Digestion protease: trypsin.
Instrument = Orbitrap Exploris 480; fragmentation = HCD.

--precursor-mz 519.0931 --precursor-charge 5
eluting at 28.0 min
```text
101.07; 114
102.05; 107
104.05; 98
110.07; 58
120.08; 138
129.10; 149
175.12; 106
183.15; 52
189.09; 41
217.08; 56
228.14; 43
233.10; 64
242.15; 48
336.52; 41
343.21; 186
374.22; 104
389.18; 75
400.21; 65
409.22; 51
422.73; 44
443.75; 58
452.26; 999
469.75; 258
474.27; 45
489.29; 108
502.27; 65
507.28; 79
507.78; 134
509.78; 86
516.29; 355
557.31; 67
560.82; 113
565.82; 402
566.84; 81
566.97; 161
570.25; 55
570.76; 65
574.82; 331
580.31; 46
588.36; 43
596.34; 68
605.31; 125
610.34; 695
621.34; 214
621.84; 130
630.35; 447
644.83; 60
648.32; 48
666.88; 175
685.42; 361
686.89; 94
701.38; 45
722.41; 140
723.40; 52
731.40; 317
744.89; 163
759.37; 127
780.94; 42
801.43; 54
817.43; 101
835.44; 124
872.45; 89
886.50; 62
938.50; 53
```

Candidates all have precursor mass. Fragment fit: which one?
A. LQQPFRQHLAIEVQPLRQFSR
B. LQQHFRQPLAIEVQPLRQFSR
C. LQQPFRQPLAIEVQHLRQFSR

B
The counts of b and y ions that match are 14 for A, 16 for B and 3 for C.

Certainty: 99%
Peak identities:
- 452.26: y7^2
- 610.34: b10^2
- 630.35: y10^2
- 565.82: y9^2
- 516.29: y8^2
- 574.82: b9^2
- 731.40: b12^2
- 469.75: b7^2
- 621.34: y10-H2O^2
- 666.88: b11^2
- 722.41: y12^2
- 120.08: F immonium
- 507.78: y8-NH3^2
- 621.84: y10-NH3^2
- 101.07: Q immonium
- 102.05: E immonium
- 175.12: y1
- 686.89: y11^2
- 507.28: y8-H2O^2
- 557.31: y9-NH3^2
- 886.50: y7-NH3
- 110.07: H immonium
- 443.75: y7-NH3^2
- 938.50: b7
- 409.22: y3
- 242.15: b2
- 228.14: int. VQ
- 780.94: b13^2
Apparently also in the isolation window: SEVKEWLPVWKR/3 at m/z 519.62, with b2 217.08, y3 489.29, y4 588.36, y5 685.42, b6 759.37, b7 872.45